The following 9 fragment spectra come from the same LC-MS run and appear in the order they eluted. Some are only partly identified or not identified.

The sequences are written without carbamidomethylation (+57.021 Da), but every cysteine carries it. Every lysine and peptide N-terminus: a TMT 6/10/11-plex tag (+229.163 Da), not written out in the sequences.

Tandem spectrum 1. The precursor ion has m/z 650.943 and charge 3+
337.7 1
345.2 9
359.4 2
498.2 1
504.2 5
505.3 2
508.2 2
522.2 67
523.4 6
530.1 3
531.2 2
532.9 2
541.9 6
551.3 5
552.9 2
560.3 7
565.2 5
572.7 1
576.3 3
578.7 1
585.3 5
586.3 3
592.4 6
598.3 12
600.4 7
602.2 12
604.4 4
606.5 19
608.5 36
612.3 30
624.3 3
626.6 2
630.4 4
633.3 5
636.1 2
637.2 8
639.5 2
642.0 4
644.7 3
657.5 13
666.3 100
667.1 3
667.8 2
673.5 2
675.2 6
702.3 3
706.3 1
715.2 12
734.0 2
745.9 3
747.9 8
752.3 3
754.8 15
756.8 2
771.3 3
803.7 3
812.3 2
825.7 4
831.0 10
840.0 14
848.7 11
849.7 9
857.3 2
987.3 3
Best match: DYGHS(ph)SSRDDYPSR (0.65); or DYGHSS(ph)SRDDYPSR (0.30); or DYGHSSS(ph)RDDYPSR (0.05)
Too few site-determining ions to place the modification firmly.
Fragment ions (best match):
| m/z | ion |
|---|---|
| 359.4 | y3 +PSR |
| 522.2 | y4 +Y |
| 637.2 | y5 +D |
| 752.3 | y6 +D |
| 541.9 | y9++ +SSR |
| 345.2 | b1 +D |
| 565.2 | b3 +YG |
| 702.3 | b4 +H |
| 600.4 | b8++ |
| 715.2 | b10++ +DD |
| 504.2 | y4-H2O |
| 576.3 | y10-H3PO4++ |
| 673.5 | y12-H3PO4++ |
| 754.8 | y13-H3PO4++ |
| 771.3 | b5-H3PO4 |
| 551.3 | b8-H3PO4++ |
| 608.5 | b9-H3PO4++ |
| 666.3 | b10-H3PO4++ |
| 747.9 | b11-H3PO4++ |
| 840.0 | b13-H3PO4++ |
| 505.3 | y4-H2O M+1 |
| 523.4 | y4 M+1 |

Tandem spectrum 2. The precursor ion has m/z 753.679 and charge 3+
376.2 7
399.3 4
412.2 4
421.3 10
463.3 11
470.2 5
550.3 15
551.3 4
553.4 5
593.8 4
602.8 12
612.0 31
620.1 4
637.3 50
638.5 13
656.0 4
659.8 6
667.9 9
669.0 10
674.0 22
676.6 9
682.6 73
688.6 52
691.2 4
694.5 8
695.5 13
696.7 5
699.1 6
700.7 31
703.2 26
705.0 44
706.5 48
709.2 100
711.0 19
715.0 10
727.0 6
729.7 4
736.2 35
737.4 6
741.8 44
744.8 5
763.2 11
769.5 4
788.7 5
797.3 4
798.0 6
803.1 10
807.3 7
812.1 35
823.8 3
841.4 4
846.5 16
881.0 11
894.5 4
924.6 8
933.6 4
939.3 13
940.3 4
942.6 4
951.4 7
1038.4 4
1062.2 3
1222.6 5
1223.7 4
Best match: TS(ph)RDTS(ph)PSSGSAVSSSK (0.60); or TSRDT(ph)S(ph)PSSGSAVSSSK (0.15); or T(ph)SRDTS(ph)PSSGSAVSSSK (0.15)
Too few site-determining ions to place the modification firmly.
Fragment ions (best match):
| m/z | ion |
|---|---|
| 376.2 | y1 +K |
| 463.3 | y2 +S |
| 550.3 | y3 +S |
| 637.3 | y4 +S |
| 736.2 | y5 +V |
| 807.3 | y6 +A |
| 894.5 | y7 +S |
| 951.4 | y8 +G |
| 1038.4 | y9 +S |
| 1222.6 | y11 +PS |
| 612.0 | y11++ |
| 695.5 | y12++ +S(ph) |
| 727.0 | b11++ |
| 812.1 | b13++ +AV |
| 942.6 | b16++ +SSS |
| 939.3 | b6-H3PO4 |
| 763.2 | b13-H3PO4++ |
| 846.5 | b14-H2O++ |
| 803.1 | b13-H2O++ or y14++ |
| 551.3 | y3 M+1 |
| 638.5 | y4 M+1 |
| 737.4 | y5 M+1 |
| 940.3 | b6-H3PO4 M+1 |
| 1223.7 | y11 M+1 |

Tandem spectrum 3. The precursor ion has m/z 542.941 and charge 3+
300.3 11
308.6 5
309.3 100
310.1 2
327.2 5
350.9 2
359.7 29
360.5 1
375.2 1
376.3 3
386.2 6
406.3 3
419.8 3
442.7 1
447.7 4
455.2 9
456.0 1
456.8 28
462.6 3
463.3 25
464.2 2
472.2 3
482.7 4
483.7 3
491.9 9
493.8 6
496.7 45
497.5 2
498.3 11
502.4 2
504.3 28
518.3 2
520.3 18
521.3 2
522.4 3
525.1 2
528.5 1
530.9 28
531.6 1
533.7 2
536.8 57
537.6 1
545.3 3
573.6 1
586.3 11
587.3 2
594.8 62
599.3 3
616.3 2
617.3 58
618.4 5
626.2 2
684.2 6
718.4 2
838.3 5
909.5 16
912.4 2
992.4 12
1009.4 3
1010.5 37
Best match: GS(ph)ETPGATPGSK (0.50); or GSET(ph)PGATPGSK (0.50)
Too few site-determining ions to place the modification firmly.
Fragment ions (best match):
| m/z | ion |
|---|---|
| 376.3 | y1 +K |
| 463.3 | y2 +S |
| 520.3 | y3 +G |
| 617.3 | y4 +P |
| 309.3 | y4++ |
| 718.4 | y5 +T |
| 359.7 | y5++ |
| 472.2 | y8++ +PGA |
| 684.2 | b4 |
| 838.3 | b6 +PG |
| 419.8 | b6++ |
| 909.5 | b7 +A |
| 455.2 | b7++ |
| 1010.5 | b8 +T |
| 626.2 | b11++ +PGS |
| 599.3 | y4-H2O |
| 586.3 | b4-H3PO4 |
| 406.3 | b7-H3PO4++ |
| 912.4 | b8-H3PO4 |
| 992.4 | b8-H2O |
| 456.8 | b8-H3PO4++ |
| 496.7 | b8-H2O++ |
| 1009.4 | b9-H3PO4 |
| 545.3 | b9-H2O++ |
| 536.8 | precursor-H2O+++ |
| 464.2 | y2 M+1 |
| 521.3 | y3 M+1 |
| 618.4 | y4 M+1 |

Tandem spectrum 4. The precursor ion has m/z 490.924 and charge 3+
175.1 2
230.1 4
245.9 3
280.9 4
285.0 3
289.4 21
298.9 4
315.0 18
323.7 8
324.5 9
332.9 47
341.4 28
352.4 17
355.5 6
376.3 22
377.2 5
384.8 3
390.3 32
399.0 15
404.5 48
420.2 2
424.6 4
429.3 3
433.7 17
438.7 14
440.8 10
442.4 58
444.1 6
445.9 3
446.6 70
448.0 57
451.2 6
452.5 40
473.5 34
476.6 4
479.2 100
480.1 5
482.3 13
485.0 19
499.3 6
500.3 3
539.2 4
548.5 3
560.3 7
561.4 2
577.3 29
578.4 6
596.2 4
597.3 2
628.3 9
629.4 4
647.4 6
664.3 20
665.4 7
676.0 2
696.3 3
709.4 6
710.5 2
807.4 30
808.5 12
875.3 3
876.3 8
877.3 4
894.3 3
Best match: EAS(ph)PLSSNK (0.99)
Share of listed intensity explained: 48%
Backbone bonds with an ion: 3 of 8
Order not shown by the fragments: E1-L5, S7-N8
Fragment ions:
| m/z | ion |
|---|---|
| 376.3 | y1 +K |
| 577.3 | y3 +SN |
| 289.4 | y3++ |
| 664.3 | y4 +S |
| 332.9 | y4++ |
| 807.4 | b5 |
| 404.5 | b5++ |
| 894.3 | b6 +S |
| 448.0 | b6++ |
| 560.3 | y3-NH3 |
| 323.7 | y4-H2O++ |
| 596.2 | b4-H3PO4 |
| 709.4 | b5-H3PO4 |
| 399.0 | b6-H3PO4++ |
| 438.7 | b6-H2O++ |
| 442.4 | b7-H3PO4++ |
| 482.3 | b7-H2O++ |
| 485.0 | precursor-H2O+++ |
| 377.2 | y1 M+1 |
| 561.4 | y3-NH3 M+1 |
| 578.4 | y3 M+1 |
| 665.4 | y4 M+1 |
| 710.5 | b5-H3PO4 M+1 |
| 808.5 | b5 M+1 |

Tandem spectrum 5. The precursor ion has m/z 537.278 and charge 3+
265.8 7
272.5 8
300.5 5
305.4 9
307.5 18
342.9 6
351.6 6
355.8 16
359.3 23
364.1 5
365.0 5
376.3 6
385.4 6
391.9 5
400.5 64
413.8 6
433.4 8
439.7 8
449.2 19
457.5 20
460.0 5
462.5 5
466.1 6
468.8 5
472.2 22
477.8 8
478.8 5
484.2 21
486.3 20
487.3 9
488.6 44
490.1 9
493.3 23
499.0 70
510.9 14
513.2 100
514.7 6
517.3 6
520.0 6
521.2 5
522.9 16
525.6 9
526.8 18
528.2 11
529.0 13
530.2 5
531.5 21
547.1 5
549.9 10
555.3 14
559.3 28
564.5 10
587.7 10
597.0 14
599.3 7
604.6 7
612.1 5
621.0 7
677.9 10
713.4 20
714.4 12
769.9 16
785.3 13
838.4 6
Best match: RSAS(ph)ADNLTLPR (0.85); or RS(ph)ASADNLTLPR (0.15)
Too few site-determining ions to place the modification firmly.
Share of listed intensity explained: 26%
Backbone bonds with an ion: 4 of 11
Order not shown by the fragments: R1-D6, L10-R12
Fragment ions (best match):
| m/z | ion |
|---|---|
| 385.4 | y3 +LPR |
| 486.3 | y4 +T |
| 599.3 | y5 +L |
| 713.4 | y6 +N |
| 449.2 | b6++ |
| 307.5 | b4-H3PO4++ |
| 342.9 | b5-H3PO4++ |
| 400.5 | b6-H3PO4++ |
| 457.5 | b7-H3PO4++ |
| 564.5 | b9-H3PO4++ |
| 621.0 | b10-H3PO4++ |
| 531.5 | precursor-H2O+++ |
| 487.3 | y4 M+1 |
| 714.4 | y6 M+1 |

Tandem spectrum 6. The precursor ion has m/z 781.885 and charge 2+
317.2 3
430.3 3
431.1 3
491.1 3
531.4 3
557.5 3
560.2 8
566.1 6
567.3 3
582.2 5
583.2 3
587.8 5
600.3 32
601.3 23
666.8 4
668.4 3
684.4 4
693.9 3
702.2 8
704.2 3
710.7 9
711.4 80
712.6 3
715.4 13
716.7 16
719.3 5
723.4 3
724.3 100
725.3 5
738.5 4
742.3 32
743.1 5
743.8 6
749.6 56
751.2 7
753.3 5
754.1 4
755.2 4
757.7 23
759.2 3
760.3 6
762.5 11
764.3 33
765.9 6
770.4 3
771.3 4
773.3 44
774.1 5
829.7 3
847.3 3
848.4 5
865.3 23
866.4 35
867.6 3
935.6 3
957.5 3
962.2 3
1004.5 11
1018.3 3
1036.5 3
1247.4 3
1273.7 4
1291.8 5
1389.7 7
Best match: SITS(ph)PTTLYDR (0.85)
Share of listed intensity explained: 17%
Backbone bonds with an ion: 6 of 10
Order not shown by the fragments: P5-T7, L8-Y9, D10-R11
Fragment ions:
| m/z | ion |
|---|---|
| 566.1 | y4 |
| 865.3 | y7 +PTT |
| 317.2 | b1 +S |
| 430.3 | b2 +I |
| 531.4 | b3 +T |
| 1273.7 | b9 |
| 848.4 | y7-NH3 |
| 600.3 | b4-H3PO4 |
| 773.3 | precursor-H2O++ |

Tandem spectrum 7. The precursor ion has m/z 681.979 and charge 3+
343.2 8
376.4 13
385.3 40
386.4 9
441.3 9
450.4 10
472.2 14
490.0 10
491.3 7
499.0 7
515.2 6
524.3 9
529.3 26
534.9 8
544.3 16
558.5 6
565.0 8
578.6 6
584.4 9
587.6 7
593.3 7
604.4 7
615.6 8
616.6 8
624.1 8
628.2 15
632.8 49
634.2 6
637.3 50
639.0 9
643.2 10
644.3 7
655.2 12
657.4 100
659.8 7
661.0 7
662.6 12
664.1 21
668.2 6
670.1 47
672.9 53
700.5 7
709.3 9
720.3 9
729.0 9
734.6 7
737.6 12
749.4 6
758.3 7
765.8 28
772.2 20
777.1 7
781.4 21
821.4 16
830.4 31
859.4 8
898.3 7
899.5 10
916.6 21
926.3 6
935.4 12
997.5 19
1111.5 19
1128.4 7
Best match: LPS(ph)SSSEMGSQDGSPLR (0.40); or LPSS(ph)SSEMGSQDGSPLR (0.25); or LPSSSS(ph)EMGSQDGSPLR (0.20); or LPSSS(ph)SEMGSQDGSPLR (0.15)
Too few site-determining ions to place the modification firmly.
Fragment ions (best match):
| m/z | ion |
|---|---|
| 385.3 | y3 +PLR |
| 472.2 | y4 +S |
| 529.3 | y5 +G |
| 772.2 | y7 +QD |
| 859.4 | y8 +S |
| 916.6 | y9 +G |
| 524.3 | y10++ +M |
| 343.2 | b1 +L |
| 997.5 | b7 |
| 1128.4 | b8 +M |
| 565.0 | b8++ |
| 593.3 | b9++ +G |
| 758.3 | b12++ +SQD |
| 830.4 | b14++ +GS |
| 935.4 | b16++ +PL |
| 899.5 | b7-H3PO4 |
| 544.3 | b9-H3PO4++ |
| 584.4 | b9-H2O++ |
| 709.3 | b12-H3PO4++ |
| 749.4 | b12-H2O++ |
| 821.4 | b14-H2O++ |
| 781.4 | b5 or b14-H3PO4++ |
| 386.4 | y3 M+1 |

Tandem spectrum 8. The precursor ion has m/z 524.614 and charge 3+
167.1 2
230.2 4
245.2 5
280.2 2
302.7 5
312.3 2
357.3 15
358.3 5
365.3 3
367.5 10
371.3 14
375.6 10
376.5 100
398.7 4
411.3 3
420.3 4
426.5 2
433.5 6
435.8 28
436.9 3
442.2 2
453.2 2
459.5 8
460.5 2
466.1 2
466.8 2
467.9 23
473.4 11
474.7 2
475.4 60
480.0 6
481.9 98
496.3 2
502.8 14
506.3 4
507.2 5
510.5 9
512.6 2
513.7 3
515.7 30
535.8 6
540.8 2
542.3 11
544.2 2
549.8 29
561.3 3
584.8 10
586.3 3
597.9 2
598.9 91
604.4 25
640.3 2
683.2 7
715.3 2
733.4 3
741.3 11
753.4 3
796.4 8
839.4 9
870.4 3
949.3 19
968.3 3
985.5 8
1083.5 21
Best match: VTES(ph)IEDIK (0.90); or VT(ph)ESIEDIK (0.10)
Too few site-determining ions to place the modification firmly.
Share of listed intensity explained: 45%
Backbone bonds with an ion: 5 of 8
Order not shown by the fragments: V1-E3, S4-I5
Fragment ions (best match):
| m/z | ion |
|---|---|
| 376.5 | y1 +K |
| 604.4 | y3 +DI |
| 733.4 | y4 +E |
| 367.5 | y4++ |
| 507.2 | y6++ +S(ph)I |
| 839.4 | b5 |
| 420.3 | b5++ |
| 1083.5 | b7 +ED |
| 542.3 | b7++ |
| 598.9 | b8++ +I |
| 371.3 | b5-H3PO4++ |
| 435.8 | b6-H3PO4++ |
| 985.5 | b7-H3PO4 |
| 549.8 | b8-H3PO4++ |

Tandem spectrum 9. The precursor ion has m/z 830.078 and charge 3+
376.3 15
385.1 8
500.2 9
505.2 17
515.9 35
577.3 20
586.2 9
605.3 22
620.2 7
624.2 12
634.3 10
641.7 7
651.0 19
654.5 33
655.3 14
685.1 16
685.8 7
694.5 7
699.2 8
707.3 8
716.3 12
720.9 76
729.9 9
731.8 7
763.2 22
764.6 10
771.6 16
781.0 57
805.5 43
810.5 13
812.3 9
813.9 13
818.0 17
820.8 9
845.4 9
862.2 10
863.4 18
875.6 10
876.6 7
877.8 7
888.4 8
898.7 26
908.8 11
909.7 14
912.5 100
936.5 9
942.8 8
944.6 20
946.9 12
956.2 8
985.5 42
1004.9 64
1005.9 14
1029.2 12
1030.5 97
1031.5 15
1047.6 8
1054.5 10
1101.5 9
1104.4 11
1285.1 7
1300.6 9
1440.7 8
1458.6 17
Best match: TSS(ph)VLGMSVESAPAVEEEK (0.50); or TS(ph)SVLGMSVESAPAVEEEK (0.40)
Too few site-determining ions to place the modification firmly.
Fragment ions (best match):
| m/z | ion |
|---|---|
| 376.3 | y1 +K |
| 505.2 | y2 +E |
| 634.3 | y3 +E |
| 763.2 | y4 +E |
| 862.2 | y5 +V |
| 1030.5 | y7 +PA |
| 515.9 | y7++ |
| 1101.5 | y8 +A |
| 818.0 | y13++ |
| 985.5 | b7 |
| 1300.6 | b10 +SVE |
| 694.5 | b11++ +S |
| 1458.6 | b12 +A |
| 729.9 | b12++ |
| 813.9 | b14++ +PA |
| 863.4 | b15++ +V |
| 845.4 | y5-NH3 |
| 1054.5 | b8-H2O |
| 577.3 | b9-H2O++ |
| 641.7 | b10-H2O++ |
| 720.9 | b12-H2O++ |
| 586.2 | b4-H3PO4 or b9++ |
| 1031.5 | y7 M+1 |

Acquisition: Sample organism: Homo sapiens. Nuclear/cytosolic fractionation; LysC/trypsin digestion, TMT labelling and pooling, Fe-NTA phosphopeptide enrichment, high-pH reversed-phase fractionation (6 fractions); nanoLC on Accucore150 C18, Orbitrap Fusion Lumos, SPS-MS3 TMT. The digesting enzyme was trypsin. Mass spectrometer: Orbitrap Fusion Lumos. Fragmentation method: CID. Fragments were measured at unit resolution, so match them within 0.5 m/z.